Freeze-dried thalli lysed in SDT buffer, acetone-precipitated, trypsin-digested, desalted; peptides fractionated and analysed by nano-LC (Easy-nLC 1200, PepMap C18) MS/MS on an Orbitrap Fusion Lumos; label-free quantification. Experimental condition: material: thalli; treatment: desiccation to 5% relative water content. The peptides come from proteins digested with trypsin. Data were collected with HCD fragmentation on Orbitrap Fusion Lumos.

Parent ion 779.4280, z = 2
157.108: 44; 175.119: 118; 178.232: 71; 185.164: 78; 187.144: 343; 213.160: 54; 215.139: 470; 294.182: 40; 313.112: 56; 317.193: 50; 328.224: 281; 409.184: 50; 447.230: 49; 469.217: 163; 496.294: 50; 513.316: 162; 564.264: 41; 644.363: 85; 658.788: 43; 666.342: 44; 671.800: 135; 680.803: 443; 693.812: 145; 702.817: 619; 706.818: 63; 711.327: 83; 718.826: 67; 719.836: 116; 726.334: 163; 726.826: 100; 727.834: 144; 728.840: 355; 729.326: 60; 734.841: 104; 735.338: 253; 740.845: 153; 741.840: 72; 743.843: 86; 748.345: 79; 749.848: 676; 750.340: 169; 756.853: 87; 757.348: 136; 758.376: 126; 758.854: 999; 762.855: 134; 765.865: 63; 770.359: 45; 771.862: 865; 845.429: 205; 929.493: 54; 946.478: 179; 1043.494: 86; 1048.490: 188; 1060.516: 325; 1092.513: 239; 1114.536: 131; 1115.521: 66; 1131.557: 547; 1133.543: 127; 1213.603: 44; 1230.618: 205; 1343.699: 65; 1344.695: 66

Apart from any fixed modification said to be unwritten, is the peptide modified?
No.

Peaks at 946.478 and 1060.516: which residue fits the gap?
The match is asparagine (N): gap 114.038, residue mass 114.043.

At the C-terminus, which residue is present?
That is arginine (R).

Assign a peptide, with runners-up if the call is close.
TLLVANTSNMPVAAR
ID confidence: confident

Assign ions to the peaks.
175.119 = y(1); 317.193 = y(3); 513.316 = y(5); 644.363 = y(6); 845.429 = y(8); 946.478 = y(9); 1060.516 = y(10); 1131.557 = y(11); 1230.618 = y(12); 1343.699 = y(13); 215.139 = b(2); 328.224 = b(3); 157.108 = y(1)-H2O; 496.294 = y(5)-NH3; 1043.494 = y(10)-NH3; 1114.536 = y(11)-NH3; 1213.603 = y(12)-NH3; 187.144 = a(2); 1344.695 = y(13)+i

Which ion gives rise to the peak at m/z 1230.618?
For m/z 1230.618, the assignment is y(12): the last 12 residues (VANTSNMPVAAR), charge 1+.

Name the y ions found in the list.
y1, y3, y5, y6, y8, y9, y10, y11, y12 and y13.

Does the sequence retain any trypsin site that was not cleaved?
None were missed.

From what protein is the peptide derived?
Uncharacterized protein (I4F81_012465, A0ACC3CI98, Pyropia yezoensis), residues 304 to 318.